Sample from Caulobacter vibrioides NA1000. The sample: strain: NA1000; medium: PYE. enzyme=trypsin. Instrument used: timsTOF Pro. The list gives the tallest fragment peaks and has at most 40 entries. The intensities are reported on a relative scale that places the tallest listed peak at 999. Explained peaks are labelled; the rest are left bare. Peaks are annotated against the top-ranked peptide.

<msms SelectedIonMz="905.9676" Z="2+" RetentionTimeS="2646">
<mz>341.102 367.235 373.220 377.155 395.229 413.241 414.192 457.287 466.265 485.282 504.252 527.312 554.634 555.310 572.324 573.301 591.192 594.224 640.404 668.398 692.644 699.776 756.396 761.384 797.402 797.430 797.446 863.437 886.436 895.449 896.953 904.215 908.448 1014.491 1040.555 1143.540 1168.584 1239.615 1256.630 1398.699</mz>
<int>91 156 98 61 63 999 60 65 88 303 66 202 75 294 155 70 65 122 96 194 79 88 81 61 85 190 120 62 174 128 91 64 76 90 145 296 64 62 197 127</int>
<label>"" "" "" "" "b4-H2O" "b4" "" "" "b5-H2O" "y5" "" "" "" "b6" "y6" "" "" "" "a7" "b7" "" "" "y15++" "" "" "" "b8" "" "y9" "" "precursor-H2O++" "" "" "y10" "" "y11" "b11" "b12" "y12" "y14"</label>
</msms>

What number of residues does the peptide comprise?
Peptide length = 18 residues.

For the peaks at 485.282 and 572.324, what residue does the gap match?
The separation is 87.042, consistent with serine (S) at residue mass 87.032.

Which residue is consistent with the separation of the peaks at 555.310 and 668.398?
Subtraction gives 113.088, which matches the residue mass of leucine or isoleucine (L/I) (113.084).

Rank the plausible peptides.
ADLLAALEQNEASAPAAR
How sure: very strong

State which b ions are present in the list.
b4, b6, b7, b8, b11 and b12.

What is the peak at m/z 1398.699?
m/z 1398.699 is identified as y14, representing the last 14 residues (AALEQNEASAPAAR), charge 1+.

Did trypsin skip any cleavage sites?
There are none.

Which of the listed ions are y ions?
y5, y6, y9, y10, y11, y12, y14 and y15.